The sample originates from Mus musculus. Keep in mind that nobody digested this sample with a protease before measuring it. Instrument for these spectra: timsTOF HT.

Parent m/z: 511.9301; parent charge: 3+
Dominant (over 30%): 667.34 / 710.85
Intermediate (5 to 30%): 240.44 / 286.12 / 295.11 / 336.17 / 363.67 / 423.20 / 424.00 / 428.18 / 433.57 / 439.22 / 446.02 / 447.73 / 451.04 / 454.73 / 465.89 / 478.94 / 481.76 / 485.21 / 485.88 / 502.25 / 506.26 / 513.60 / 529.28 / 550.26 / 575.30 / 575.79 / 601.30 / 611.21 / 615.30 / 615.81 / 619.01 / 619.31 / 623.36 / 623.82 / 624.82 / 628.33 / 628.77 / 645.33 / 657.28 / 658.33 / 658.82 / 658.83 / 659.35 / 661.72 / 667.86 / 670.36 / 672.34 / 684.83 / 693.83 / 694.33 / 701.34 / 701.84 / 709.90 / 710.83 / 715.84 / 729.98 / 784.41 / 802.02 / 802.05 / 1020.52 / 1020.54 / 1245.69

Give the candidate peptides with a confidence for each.
LSSPEHVNRPINGN
Match probability: 0.99

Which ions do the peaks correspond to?
y13^2 710.85, y12^2 667.34, y11^2 623.82, precursor-NH3^3 506.26, y6 670.36, y12-NH3^2 658.82, y13-H2O^2 701.84, y7 784.41, y11-NH3^2 615.30, y10^2 575.30, b9 1020.52, y12-H2O^2 658.33, y3-H2O 286.12, y9 1020.54, b9-NH3^2 502.25

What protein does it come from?
Glutathione S-transferase P 2 (Gstp2, P46425), residues 194 to 207; number of other genes with the same peptide: 1.

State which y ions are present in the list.
y6, y7, y9, y10, y11, y12 and y13.

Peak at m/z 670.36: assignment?
m/z 670.36 is labelled y6, which refers to the last 6 residues (RPINGN), charge 1+.